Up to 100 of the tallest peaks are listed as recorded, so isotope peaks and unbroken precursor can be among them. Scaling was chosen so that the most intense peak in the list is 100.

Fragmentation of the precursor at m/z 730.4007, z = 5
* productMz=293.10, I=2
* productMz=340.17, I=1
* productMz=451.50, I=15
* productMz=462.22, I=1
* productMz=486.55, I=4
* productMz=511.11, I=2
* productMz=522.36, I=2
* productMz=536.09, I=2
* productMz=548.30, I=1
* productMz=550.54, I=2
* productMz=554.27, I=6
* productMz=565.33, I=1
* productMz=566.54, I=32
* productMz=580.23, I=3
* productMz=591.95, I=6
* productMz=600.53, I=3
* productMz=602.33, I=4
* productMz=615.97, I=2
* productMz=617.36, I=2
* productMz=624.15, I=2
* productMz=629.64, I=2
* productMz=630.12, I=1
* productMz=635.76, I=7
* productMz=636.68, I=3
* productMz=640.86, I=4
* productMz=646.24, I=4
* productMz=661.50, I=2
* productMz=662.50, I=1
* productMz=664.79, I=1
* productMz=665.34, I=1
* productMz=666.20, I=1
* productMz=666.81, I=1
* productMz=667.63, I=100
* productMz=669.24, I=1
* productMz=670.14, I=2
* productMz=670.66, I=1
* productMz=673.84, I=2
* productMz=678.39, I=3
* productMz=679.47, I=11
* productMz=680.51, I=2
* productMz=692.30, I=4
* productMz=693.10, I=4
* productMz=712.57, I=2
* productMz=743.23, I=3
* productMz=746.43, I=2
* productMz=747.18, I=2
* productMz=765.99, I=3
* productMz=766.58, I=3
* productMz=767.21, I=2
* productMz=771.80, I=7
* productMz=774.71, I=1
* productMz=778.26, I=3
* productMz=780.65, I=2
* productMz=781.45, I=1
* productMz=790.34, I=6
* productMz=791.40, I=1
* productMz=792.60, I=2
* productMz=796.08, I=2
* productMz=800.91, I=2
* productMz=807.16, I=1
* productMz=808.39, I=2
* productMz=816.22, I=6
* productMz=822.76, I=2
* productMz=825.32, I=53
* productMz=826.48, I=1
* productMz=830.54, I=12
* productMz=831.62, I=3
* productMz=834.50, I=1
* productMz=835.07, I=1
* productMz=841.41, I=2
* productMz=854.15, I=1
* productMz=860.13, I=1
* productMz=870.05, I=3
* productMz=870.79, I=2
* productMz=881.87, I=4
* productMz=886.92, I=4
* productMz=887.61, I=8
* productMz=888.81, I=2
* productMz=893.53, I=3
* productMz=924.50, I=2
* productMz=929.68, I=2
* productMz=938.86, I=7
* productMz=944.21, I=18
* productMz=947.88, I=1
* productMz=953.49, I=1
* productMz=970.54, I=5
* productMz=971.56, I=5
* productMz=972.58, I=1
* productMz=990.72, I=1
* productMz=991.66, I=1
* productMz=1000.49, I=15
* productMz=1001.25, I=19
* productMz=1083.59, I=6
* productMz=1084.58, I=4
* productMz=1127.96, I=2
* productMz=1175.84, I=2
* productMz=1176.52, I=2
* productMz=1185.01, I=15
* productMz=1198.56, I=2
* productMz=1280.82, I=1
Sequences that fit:
#1 [+304.2071]-HLEGLSEEAIM[+15.9949]ELNLPTGIPIVYELDK[+304.2071], 99%
PTMs: a TMTpro tag on the N-terminus, oxidation on M11 and a TMTpro tag on K27
Cleavages seen: 10 of 26
From protein: Phosphoglycerate mutase 1 (Pgam1, Q9DBJ1)
Protein positions: 196-222
Peak assignments: 451.50 = y_1; 566.54 = y_2; 679.47 = y_3; 825.32 = y_12²⁺; 881.87 = y_13²⁺; 938.86 = y_14²⁺; 600.53 = b_8²⁺; 765.99 = b_11²⁺; 830.54 = b_12²⁺; 944.21 = b_14²⁺; 1000.49 = b_15²⁺; 1185.01 = b_19²⁺; 661.50 = y_3-H2O; 680.51 = y_3 M+1

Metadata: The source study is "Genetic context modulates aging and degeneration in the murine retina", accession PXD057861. The sample originates from Mus musculus. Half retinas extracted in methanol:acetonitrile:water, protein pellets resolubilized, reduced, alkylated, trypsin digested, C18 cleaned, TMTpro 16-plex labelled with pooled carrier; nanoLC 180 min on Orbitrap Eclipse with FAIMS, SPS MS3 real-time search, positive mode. Experimental condition: material: retina; mixed conditions: nine mouse strains at 4, 12 and 18 months, both sexes, plus pooled carrier channel. The protein sample was treated with trypsin for digestion. MS/MS on Orbitrap Eclipse, fragmentation by CID. Fragment masses are of low resolution, good to about 0.5 m/z.